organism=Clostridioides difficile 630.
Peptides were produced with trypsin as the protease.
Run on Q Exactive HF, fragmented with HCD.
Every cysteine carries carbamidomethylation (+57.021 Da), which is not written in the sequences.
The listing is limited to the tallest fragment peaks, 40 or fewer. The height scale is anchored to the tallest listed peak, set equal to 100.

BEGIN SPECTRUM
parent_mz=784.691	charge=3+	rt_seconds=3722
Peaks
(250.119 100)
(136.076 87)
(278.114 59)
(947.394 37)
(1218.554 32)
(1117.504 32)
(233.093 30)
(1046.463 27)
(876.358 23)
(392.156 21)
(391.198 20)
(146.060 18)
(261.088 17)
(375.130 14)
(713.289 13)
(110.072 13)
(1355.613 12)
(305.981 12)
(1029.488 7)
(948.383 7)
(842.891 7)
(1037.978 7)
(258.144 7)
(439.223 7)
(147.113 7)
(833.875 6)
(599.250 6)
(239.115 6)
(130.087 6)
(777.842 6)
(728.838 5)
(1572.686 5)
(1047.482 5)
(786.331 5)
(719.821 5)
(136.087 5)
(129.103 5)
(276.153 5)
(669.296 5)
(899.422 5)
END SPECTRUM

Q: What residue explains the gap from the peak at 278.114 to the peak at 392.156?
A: A gap of 114.042 fits asparagine (N), residue mass 114.043.

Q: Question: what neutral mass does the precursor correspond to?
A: The neutral mass is 2351.051 Da, from (m/z − 1.00728) × 3.

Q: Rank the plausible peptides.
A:
1. NYNYLIDTHTAVAYNCYEK, 99%

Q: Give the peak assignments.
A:
110.07: imm. H
129.10: y1-H2O
130.09: y1-NH3
136.08: imm. Y
147.11: y1
239.12: int. TH
250.12: a2
258.14: y2-H2O
261.09: b2-NH3
276.15: y2
278.11: b2
375.13: b3-NH3
391.20: int. NYL
392.16: b3
439.22: y3
599.25: y4
669.30: y11-H2O²⁺
713.29: y5
719.82: y12-H2O²⁺
728.84: y12²⁺
777.84: y13-NH3²⁺
786.33: y13²⁺
833.88: y14-H2O²⁺
842.89: y14²⁺
876.36: y6
899.42: y15²⁺
947.39: y7
1037.98: y17²⁺
1046.46: y8
1117.50: y9
1218.55: y10
1355.61: y11

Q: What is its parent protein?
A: Threonine synthase (thrC, Q185Q9), residues 388 to 406.